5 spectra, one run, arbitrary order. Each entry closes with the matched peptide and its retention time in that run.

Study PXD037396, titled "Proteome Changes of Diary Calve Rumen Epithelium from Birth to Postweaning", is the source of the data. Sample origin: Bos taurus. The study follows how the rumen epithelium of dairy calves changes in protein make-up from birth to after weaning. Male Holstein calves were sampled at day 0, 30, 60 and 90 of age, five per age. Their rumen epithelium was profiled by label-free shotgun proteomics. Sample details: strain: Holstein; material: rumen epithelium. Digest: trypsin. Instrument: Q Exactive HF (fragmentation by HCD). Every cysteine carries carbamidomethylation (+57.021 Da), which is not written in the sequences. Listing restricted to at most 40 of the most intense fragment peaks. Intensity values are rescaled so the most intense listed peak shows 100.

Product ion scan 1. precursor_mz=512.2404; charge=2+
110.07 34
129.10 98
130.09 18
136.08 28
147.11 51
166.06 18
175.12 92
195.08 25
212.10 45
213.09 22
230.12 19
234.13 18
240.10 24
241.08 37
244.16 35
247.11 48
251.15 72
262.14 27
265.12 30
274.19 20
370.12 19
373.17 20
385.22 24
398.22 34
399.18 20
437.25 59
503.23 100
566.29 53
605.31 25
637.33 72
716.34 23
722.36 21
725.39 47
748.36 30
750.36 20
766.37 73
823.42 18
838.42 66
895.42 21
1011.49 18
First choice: QEEAEYVR
Confidence in the match: confident, 99%
Peak identities: 175.12 (y1); 274.19 (y2); 437.25 (y3); 566.29 (y4); 637.33 (y5); 766.37 (y6); 895.42 (y7); 748.36 (y6-H2O); 240.10 (b2-H2O); 241.08 (b2-NH3); 370.12 (b3-NH3); 230.12 (a2); 503.23 (prec-H2O++); 136.08 (immonium Y)
Elution time: 12.1 minutes

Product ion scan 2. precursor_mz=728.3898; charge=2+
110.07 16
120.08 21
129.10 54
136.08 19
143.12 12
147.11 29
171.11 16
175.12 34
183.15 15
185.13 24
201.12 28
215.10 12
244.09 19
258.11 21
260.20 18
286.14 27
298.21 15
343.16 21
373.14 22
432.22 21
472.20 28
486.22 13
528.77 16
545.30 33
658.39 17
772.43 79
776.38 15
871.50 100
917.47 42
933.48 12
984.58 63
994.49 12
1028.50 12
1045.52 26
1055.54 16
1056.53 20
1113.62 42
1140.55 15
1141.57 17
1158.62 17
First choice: VDQEIVNIIQER
Confidence in the match: confident, 99%
Peak identities: 175.12 (y1); 432.22 (y3); 545.30 (y4); 658.39 (y5); 772.43 (y6); 871.50 (y7); 984.58 (y8); 1113.62 (y9); 215.10 (b2); 343.16 (b3); 472.20 (b4); 244.09 (int(DQ)); 258.11 (int(QE)); 373.14 (int(DQE))
Elution time: 44.3 minutes

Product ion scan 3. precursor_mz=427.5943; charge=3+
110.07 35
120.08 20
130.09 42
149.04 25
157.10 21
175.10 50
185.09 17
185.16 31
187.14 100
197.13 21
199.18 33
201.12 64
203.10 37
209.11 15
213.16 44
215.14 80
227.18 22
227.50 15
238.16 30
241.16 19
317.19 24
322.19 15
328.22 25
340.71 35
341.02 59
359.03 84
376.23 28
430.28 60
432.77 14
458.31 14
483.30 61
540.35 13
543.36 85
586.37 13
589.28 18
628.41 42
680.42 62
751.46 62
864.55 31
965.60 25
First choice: TTITLAHLLAAR
Confidence in the match: confident, 99%
Peak identities: 317.19 (y3); 430.28 (y4); 543.36 (y5); 680.42 (y6); 340.71 (y6++); 751.46 (y7); 376.23 (y7++); 864.55 (y8); 432.77 (y8++); 965.60 (y9); 483.30 (y9++); 203.10 (b2); 185.09 (b2-H2O); 322.19 (int(LAH)); 328.22 (int(ITL)); 110.07 (immonium H)
Elution time: 45.4 minutes

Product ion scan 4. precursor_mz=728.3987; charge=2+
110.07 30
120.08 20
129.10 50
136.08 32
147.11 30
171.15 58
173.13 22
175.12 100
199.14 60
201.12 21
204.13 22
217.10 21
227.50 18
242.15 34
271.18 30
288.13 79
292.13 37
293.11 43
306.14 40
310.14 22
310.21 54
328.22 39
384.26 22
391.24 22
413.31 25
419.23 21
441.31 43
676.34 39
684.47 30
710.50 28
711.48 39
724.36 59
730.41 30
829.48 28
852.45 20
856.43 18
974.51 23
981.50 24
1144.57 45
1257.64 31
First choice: VVIYEKPFFEGK
Confidence in the match: confident, 99%
Peak identities: 147.11 (y1); 204.13 (y2); 724.36 (y6); 852.45 (y7); 981.50 (y8); 1144.57 (y9); 1257.64 (y10); 199.14 (b2); 829.48 (b7); 129.10 (y1-H2O); 171.15 (a2); 120.08 (immonium F); 136.08 (immonium Y)
Elution time: 36.9 minutes

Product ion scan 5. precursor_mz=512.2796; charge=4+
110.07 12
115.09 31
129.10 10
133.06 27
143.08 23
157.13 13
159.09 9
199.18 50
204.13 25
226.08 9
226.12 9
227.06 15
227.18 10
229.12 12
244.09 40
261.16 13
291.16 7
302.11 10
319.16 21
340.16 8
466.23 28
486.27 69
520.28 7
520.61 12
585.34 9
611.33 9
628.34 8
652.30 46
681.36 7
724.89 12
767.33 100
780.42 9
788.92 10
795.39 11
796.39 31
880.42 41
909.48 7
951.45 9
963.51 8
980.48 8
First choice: DQLIQNLLKEEHVPQNK
Confidence in the match: confident, 99%
Peak identities: 261.16 (y2); 486.27 (y4); 585.34 (y5); 980.48 (y8); 611.33 (y10++); 724.89 (y12++); 788.92 (y13++); 244.09 (b2); 129.10 (y1-H2O); 780.42 (y13-NH3++); 226.08 (b2-H2O); 227.06 (b2-NH3); 110.07 (immonium H)
Elution time: 43.3 minutes